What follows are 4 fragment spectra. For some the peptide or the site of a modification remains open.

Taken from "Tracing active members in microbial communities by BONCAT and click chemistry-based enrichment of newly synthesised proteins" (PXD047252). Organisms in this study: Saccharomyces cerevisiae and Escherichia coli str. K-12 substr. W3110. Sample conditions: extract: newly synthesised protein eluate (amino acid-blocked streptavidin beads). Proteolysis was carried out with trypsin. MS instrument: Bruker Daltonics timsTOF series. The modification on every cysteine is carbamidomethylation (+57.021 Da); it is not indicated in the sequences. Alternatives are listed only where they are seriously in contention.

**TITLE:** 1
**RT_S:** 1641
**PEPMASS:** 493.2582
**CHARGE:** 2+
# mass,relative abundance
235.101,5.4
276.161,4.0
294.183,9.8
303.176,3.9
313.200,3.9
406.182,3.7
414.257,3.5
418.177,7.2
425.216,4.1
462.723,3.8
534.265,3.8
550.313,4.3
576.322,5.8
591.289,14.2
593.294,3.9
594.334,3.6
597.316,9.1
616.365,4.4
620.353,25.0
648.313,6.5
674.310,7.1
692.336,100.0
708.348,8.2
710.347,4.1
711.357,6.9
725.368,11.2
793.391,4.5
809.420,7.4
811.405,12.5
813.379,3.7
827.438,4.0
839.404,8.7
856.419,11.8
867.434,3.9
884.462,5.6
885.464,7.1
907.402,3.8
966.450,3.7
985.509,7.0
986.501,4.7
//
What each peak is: y2 +FK 294.18, y6 827.44, y7 +G 884.46, b6 692.34, b7 +F 839.40, y7-NH3 867.43, a7 811.41, precursor 985.51, internal GVR 313.20, internal VRYD 534.27
Hits:
1. TGVRYDFK (prob. 95%)
Matched intensity: 45%
Bond coverage: 4 of 7
Species: Escherichia coli
Cleavage: one end was not made by the enzyme

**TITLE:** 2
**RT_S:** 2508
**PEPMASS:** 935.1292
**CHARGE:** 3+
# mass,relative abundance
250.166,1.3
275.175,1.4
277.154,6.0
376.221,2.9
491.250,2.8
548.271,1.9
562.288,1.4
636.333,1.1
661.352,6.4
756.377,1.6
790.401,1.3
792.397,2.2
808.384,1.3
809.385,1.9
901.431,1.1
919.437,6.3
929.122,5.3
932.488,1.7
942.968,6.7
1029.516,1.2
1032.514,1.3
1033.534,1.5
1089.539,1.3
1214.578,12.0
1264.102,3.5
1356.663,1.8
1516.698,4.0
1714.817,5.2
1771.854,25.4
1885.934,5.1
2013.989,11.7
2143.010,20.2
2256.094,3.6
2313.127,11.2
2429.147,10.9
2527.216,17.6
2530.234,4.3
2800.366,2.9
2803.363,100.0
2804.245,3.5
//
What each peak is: y3 +AGK 275.18, y6 +FVD 636.33, y11 1029.52, y14 +QQA 1356.66, y15 +C 1516.70, y16^2 +V 808.38, y17 +V 1714.82, y18 +G 1771.85, y19^2 +I 942.97, y20 +E 2013.99, y21 +E 2143.01, y22 +L 2256.09, y23 +G 2313.13, y24^2 +D 1214.58, y25 +V 2527.22, y25^2 1264.10, b2 +YL 277.15, b3 +V 376.22, b4 +D 491.25, b5 +G 548.27, b6 +L 661.35, b7 +E 790.40, b8 +E 919.44, b9 +I 1032.51, b10 +G 1089.54, b8-H2O 901.43, precursor-H2O^3 929.12, precursor 2803.36
Hits:
1. YLVDGLEEIGVVCQQAGGHAAFVDAGK (prob. 99%)
Matched intensity: 87%
Bond coverage: 15 of 26
Species: Escherichia coli
Cleavage: one end was not made by the enzyme

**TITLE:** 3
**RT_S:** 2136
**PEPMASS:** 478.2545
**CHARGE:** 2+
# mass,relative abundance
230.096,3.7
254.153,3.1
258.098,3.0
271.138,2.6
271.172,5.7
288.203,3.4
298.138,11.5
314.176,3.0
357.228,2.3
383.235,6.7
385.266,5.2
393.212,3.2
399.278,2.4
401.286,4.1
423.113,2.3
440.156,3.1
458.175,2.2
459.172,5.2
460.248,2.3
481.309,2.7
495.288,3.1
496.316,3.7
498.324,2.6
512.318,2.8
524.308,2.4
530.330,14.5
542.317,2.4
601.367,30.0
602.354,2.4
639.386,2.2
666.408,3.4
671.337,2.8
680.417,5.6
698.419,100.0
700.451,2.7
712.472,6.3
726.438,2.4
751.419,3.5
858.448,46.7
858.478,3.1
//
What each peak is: y2 +LR 288.20, y3 +L 401.29, y4 +E 530.33, y5 +A 601.37, y6 +P 698.42, y7 +C 858.45, y4-H2O 512.32, a2 230.10, internal PAE 298.14, internal PAELL 524.31
Hits:
1. PCPAELLR (prob. 99%)
Matched intensity: 68%
Bond coverage: 6 of 7
Species: Escherichia coli
Cleavage: one end was not made by the enzyme

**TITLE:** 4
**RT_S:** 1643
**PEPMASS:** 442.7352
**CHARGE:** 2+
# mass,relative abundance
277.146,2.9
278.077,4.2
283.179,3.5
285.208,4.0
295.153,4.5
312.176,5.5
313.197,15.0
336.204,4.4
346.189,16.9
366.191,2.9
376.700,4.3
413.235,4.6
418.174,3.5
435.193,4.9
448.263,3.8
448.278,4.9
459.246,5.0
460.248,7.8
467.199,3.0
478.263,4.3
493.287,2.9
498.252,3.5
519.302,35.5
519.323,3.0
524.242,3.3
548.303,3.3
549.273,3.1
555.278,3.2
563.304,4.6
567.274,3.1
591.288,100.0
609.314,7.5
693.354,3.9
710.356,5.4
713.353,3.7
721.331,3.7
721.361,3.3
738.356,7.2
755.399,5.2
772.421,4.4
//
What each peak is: b3 +GVR 313.20, b5 +YD 591.29, b6 +F 738.36, y5-H2O 710.36, b6-NH3 721.33, a3 285.21
Hits:
1. GVRYDFK (prob. 60%)